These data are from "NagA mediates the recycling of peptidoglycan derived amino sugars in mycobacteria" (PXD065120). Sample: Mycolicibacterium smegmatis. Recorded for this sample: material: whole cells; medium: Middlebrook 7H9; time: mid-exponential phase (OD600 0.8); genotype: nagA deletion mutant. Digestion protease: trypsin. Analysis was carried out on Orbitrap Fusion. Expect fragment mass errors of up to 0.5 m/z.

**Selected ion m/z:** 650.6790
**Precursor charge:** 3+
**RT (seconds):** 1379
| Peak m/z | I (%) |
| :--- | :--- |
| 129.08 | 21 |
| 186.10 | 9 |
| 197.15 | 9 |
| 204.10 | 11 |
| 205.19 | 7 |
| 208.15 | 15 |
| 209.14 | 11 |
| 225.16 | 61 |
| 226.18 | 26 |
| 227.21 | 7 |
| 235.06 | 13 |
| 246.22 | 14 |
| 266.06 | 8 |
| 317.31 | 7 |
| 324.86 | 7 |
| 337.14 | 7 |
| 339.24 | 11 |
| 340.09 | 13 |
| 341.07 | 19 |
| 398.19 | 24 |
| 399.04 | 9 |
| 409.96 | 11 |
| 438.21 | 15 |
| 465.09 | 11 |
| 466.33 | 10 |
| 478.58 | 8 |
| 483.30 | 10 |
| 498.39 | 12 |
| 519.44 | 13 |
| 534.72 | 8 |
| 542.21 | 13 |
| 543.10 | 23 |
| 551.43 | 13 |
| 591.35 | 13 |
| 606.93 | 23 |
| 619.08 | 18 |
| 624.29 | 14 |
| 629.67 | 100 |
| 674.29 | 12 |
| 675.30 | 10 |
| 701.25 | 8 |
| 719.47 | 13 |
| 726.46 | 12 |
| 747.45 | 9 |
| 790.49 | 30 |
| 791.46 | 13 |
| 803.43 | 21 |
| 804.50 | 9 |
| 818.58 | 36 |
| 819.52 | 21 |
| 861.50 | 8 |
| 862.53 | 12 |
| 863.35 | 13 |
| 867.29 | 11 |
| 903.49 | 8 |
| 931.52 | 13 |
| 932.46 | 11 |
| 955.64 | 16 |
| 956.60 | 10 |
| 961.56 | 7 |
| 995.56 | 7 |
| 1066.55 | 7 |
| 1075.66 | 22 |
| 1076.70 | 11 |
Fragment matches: {"y2": 246.22, "b6(2+)": 324.86, "b8(2+)": 409.96, "b9(2+)": 478.58, "y8(2+)": 498.39, "b5": 551.43, "y5": 591.35, "b11(2+)": 606.93, "b7": 747.45, "b8": 818.58, "b8 iso1": 819.52, "y7": 867.29, "b9": 955.64, "b9 iso1": 956.60, "y8": 995.56}
Possible peptides:
1. ALRPLPVAHKEM[+15.9949]SEEAR 99%
Modifications: oxidation on M12 | Theoretical neutral mass: 1949.0153 Da | Explained intensity: 22% | Observed mass: 1949.015 Da